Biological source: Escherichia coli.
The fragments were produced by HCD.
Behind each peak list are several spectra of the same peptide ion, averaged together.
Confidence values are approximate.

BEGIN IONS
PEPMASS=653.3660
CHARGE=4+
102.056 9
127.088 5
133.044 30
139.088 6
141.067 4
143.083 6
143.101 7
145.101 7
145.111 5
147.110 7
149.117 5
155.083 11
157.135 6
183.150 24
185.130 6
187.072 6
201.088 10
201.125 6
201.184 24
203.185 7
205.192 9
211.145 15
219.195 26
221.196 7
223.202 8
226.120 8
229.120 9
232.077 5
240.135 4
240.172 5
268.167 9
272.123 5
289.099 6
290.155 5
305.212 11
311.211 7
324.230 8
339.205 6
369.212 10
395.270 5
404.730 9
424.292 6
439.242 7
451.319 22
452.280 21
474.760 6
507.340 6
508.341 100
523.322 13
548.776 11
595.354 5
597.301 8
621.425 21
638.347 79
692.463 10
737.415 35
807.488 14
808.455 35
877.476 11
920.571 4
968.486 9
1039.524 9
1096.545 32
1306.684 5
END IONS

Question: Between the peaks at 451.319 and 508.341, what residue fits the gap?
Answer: A residue mass of 57.021, that of glycine (G), matches the observed gap of 57.022.

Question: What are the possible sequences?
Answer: [iTRAQ8plex]-FADVAC[Carbamidomethyl]AGPLLAAELDALGK[iTRAQ8plex] - secure, 99%

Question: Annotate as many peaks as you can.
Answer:
y1 +K[iTRAQ8plex] 451.319
y2 +G 508.341
y3 +L 621.425
y4 +A 692.463
y5 +D 807.488
y6 +L 920.571
b1 +[iTRAQ8plex]-F 452.280
b2 +A 523.322
b3 +D 638.347
b4 +V 737.415
b5 +A 808.455
b6 +C[Carbamidomethyl] 968.486
b7 +A 1039.524
b8 +G 1096.545
b10 +PL 1306.684
a1 424.292
GP-CO internal 127.088
AA internal 143.083
GP internal 155.083
LA-CO internal 157.135
PL-CO internal 183.150
LA internal 185.130
AD internal 187.072
AE internal 201.088
LD-CO internal 201.125
PL internal 211.145
AGP internal 226.120
LD internal 229.120
AC[Carbamidomethyl] internal 232.077
GPL internal 268.167
AAE internal 272.123
C[Carbamidomethyl]AG internal 289.099
PLL internal 324.230
AGPL internal 339.205
PLLA internal 395.270
PLLAAE internal 595.354
imm. E 102.056
imm. C(cam) 133.044
whole tag 305.212

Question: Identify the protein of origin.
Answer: Phosphoglycerate kinase (pgk, P0A799), residues 157 to 176.

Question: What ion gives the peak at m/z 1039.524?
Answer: The ion b7 accounts for m/z 1039.524: the first 7 residues (FADVACA), charge 1+.

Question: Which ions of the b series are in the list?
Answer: b1, b2, b3, b4, b5, b6, b7, b8 and b10.